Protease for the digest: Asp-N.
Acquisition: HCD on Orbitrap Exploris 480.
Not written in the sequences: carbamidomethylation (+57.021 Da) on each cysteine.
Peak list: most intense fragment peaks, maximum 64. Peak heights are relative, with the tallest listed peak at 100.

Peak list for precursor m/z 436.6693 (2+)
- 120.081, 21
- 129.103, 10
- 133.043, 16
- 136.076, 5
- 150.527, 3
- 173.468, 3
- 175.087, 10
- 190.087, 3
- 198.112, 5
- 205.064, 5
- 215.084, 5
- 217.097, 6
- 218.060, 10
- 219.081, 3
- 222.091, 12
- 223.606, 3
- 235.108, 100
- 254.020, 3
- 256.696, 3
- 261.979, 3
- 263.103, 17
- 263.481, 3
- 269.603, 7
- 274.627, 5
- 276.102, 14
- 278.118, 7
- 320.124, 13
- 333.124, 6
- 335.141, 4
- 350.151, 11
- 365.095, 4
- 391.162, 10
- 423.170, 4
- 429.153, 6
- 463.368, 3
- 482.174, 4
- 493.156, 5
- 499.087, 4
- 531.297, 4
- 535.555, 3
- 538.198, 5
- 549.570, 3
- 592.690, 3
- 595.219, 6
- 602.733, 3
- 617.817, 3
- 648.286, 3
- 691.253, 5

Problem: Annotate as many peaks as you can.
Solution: 235.108 (a2), 120.081 (immonium F), 263.103 (b2), 133.043 (immonium C(cam)), 276.102 (int GAM(+15.99)), 320.124 (b3), 391.162 (b4), 218.060 (int GC), 278.118 (y2), 595.219 (b6), 333.124 (int GAM(+15.99)G), 691.253 (b7-CH4SO), 538.198 (b5), 205.064 (int M(+15.99)G), 423.170 (int FGAM(+15.99)), 365.095 (int M(+15.99)GC), 335.141 (y3), 482.174 (y4), 219.081 (int AM(+15.99))

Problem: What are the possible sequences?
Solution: DFGAM(+15.99)GCV (99%)

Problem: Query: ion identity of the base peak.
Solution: The peak at m/z 235.108 is the ion a2, which here means the first 2 residues (DF), charge 1+, minus CO.

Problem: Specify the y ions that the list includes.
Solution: y2, y3 and y4.

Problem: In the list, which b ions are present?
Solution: b2, b3, b4, b5 and b6.